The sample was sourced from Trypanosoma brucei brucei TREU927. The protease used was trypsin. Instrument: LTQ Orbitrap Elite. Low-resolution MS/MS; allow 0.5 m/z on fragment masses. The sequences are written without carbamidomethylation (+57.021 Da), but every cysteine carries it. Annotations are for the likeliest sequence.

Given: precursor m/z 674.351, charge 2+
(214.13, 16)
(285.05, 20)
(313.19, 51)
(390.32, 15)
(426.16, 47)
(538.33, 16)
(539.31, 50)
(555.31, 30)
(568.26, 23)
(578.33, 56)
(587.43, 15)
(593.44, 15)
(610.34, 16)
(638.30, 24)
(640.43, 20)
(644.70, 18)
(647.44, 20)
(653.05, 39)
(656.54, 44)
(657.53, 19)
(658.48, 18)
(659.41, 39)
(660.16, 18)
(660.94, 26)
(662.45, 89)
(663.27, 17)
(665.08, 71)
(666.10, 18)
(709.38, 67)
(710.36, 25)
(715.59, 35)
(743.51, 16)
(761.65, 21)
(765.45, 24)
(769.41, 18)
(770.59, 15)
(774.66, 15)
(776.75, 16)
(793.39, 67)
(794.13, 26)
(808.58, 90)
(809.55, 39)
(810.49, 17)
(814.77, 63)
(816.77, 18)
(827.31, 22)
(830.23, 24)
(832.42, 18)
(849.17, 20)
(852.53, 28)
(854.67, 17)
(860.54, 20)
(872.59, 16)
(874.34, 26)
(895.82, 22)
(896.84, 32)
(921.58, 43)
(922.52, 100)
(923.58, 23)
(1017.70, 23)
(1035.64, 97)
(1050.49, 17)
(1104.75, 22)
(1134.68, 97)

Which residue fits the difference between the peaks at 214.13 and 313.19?
That is a gap of 99.06, so it matches valine (V) (residue mass 99.07).

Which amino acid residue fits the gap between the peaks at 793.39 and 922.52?
They sit 129.13 apart, and that matches glutamate (E) (residue mass 129.04).

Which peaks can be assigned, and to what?
662.45: y6
793.39: y7 +M
922.52: y8 +E
1035.64: y9 +L
1134.68: y10 +V
214.13: b2 +NV
313.19: b3 +V
426.16: b4 +L
555.31: b5 +E
1017.70: b9
1104.75: b10 +S
538.33: b5-NH3
765.45: b7-H2O
285.05: a3
665.08: p-H2O(2+)
663.27: y6 isotope
923.58: y8 isotope

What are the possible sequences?
1) NVVLEMPYASPK	0.99

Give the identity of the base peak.
It is y8 at m/z 922.52: the last 8 residues (EMPYASPK), charge 1+.

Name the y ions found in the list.
y6, y7, y8, y9 and y10.